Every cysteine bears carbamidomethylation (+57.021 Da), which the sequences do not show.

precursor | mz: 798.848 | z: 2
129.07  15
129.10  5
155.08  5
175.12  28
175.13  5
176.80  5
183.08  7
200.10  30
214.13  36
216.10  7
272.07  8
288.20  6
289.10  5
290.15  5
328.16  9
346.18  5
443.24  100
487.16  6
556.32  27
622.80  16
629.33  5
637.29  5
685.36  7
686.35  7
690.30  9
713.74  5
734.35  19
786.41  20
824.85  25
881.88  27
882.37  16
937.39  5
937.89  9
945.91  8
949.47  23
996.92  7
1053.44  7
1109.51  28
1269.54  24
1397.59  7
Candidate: AQQCCYTEIPGGGR, confident, 99%
Modified residues: only the fixed ones; Elemental formula: C64H101N21O23S2; Intensity explained: 62%; Backbone bonds with an ion: 10 of 13; Order taken from the database: A1-Q2
Peak identities: 155.08 = internal PG, 175.12 = y1, 183.08 = b2-NH3, 200.10 = b2, 214.13 = y2-H2O, 289.10 = internal QC, 328.16 = b3, 346.18 = y4, 443.24 = y5, 556.32 = y6, 685.36 = y7, 690.30 = y12-H2O²⁺, 786.41 = y8, 949.47 = y9, 1109.51 = y10, 1269.54 = y11, 1397.59 = y12

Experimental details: Peptides were generated by digestion with trypsin. Measured on Q Exactive HF.